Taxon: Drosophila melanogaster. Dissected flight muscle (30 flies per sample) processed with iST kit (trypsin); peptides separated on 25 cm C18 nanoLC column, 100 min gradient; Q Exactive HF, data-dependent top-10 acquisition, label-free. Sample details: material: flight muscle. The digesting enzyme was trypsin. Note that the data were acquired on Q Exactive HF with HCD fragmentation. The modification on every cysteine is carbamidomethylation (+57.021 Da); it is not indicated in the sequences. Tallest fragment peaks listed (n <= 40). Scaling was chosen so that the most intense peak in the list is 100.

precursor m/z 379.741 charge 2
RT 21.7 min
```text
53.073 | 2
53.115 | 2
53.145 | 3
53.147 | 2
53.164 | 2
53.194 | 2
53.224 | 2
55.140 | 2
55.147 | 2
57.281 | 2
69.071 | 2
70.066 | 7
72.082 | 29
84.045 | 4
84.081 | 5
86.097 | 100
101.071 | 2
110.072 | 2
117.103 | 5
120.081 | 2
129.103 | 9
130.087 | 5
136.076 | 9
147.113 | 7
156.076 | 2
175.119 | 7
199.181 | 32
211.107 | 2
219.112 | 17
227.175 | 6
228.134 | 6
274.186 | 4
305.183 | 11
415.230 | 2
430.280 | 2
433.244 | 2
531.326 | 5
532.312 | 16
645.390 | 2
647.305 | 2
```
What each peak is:
147.113 y1 +K
305.183 y3 +SA
433.244 y4 +Q
532.312 y5 +V
645.390 y6 +I
227.175 b2 +II
129.103 y1-18
130.087 y1-17
415.230 y4-18
199.181 a2
228.134 int. VQ
72.082 imm. V
84.045 imm. Q-17
84.081 imm. K-17
86.097 imm. L/I
101.071 imm. Q
Peptide call: IIVQSAK
Confidence: almost certain, 99%
Mods: none
Molecular formula: C34H63N9O10
Matched intensity: 73%
Backbone bonds with an ion: 5 of 6
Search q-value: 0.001
Species: Drosophila melanogaster
Residues the ladder does not order: S5-A6